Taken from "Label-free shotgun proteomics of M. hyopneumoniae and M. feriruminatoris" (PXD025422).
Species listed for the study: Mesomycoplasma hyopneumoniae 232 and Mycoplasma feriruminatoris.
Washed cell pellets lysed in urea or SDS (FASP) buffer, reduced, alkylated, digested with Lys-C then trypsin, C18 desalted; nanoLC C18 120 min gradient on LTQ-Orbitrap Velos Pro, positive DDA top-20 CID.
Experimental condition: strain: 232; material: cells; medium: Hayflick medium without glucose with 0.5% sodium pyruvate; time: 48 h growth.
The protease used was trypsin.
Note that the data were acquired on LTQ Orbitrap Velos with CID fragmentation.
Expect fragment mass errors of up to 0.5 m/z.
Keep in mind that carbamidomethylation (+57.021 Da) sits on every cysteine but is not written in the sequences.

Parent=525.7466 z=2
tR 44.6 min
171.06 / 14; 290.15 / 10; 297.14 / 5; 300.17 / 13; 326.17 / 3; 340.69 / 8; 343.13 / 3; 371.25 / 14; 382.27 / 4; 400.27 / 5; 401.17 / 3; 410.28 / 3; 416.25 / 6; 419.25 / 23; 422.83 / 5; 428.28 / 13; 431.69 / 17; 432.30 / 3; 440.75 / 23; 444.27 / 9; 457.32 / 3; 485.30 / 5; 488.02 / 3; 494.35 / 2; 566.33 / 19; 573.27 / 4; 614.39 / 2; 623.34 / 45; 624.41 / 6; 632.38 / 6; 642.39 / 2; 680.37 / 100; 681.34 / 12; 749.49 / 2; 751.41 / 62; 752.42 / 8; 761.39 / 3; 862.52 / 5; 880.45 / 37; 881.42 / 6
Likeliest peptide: GIEAGGFEDR
Confidence: 0.99
Mods: none; Molecular formula: C44H67N13O17; Precursor mass error: +0.8 ppm; Explained intensity: 86%; Bonds covered: 7 of 9; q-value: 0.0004; Observed mass: 1049.479 Da; Stretches of unproven order: G1-I2, D9-R10
Fragment ions:
171.06 / 14 "b2"; 290.15 / 10 "y2"; 297.14 / 5 "?"; 300.17 / 13 "b3"; 326.17 / 3 "?"; 340.69 / 8 "y6++"; 343.13 / 3 "?"; 371.25 / 14 "b4"; 382.27 / 4 "?"; 400.27 / 5 "a5"; 401.17 / 3 "?"; 410.28 / 3 "b5-H2O"; 416.25 / 6 "?"; 419.25 / 23 "y3"; 422.83 / 5 "?"; 428.28 / 13 "b5"; 431.69 / 17 "?"; 432.30 / 3 "?"; 440.75 / 23 "y8++"; 444.27 / 9 "?"; 457.32 / 3 "a6"; 485.30 / 5 "b6"; 488.02 / 3 "?"; 494.35 / 2 "?"; 566.33 / 19 "y4"; 573.27 / 4 "?"; 614.39 / 2 "b7-H2O"; 623.34 / 45 "y5"; 624.41 / 6 "y5 M+1"; 632.38 / 6 "b7"; 642.39 / 2 "?"; 680.37 / 100 "y6"; 681.34 / 12 "y6 M+1"; 749.49 / 2 "?"; 751.41 / 62 "y7"; 752.42 / 8 "y7 M+1"; 761.39 / 3 "b8"; 862.52 / 5 "y8-H2O"; 880.45 / 37 "y8"; 881.42 / 6 "y8 M+1"